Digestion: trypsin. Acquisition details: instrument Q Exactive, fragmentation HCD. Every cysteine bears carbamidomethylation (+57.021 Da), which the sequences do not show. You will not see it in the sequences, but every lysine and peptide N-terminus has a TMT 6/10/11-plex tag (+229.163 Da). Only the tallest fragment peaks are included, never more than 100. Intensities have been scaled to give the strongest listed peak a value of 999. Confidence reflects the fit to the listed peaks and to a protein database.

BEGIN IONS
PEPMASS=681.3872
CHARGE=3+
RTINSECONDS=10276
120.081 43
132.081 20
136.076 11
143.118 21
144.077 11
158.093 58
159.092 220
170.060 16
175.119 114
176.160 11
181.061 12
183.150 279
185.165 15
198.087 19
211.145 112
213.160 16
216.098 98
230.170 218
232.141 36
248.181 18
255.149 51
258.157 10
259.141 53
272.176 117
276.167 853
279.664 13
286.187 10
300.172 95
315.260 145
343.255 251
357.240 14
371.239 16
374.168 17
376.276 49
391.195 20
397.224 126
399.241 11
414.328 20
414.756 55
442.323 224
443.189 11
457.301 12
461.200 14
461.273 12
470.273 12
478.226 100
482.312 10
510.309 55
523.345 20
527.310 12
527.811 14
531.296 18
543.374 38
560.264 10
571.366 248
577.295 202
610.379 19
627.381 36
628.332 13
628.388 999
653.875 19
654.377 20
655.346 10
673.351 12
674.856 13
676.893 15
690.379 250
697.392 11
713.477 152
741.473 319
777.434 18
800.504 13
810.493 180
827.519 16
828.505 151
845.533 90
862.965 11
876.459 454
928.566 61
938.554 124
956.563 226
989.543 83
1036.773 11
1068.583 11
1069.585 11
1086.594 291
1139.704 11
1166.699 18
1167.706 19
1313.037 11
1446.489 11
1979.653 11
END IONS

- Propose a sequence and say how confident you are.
  IVEGISQPIWLVSDTR
Posterior probability: 99%

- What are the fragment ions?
  175.119 → y1
276.167 → y2
391.195 → y3
478.226 → y4
577.295 → y5
690.379 → y6
876.459 → y7
989.543 → y8
1086.594 → y9
343.255 → b1
442.323 → b2
571.366 → b3
628.388 → b4
741.473 → b5
828.505 → b6
956.563 → b7
1166.699 → b9
158.093 → y1-NH3
258.157 → y2-H2O
259.141 → y2-NH3
374.168 → y3-NH3
461.200 → y4-NH3
560.264 → y5-NH3
673.351 → y6-NH3
1068.583 → y9-H2O
610.379 → b4-H2O
810.493 → b6-H2O
938.554 → b7-H2O
315.260 → a1
414.328 → a2
543.374 → a3
713.477 → a5
800.504 → a6
928.566 → a7
183.150 → int PI-CO
185.165 → int LV-CO
198.087 → int SQ-H2O
211.145 → int PI
213.160 → int LV
216.098 → int SQ
272.176 → int IW-CO
300.172 → int IW
397.224 → int PIW
399.241 → int WLV
510.309 → int PIWL
159.092 → imm. W
230.170 → cleaved tag
1069.585 → y9-H2O 13C
1167.706 → b9 13C

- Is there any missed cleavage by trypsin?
  No.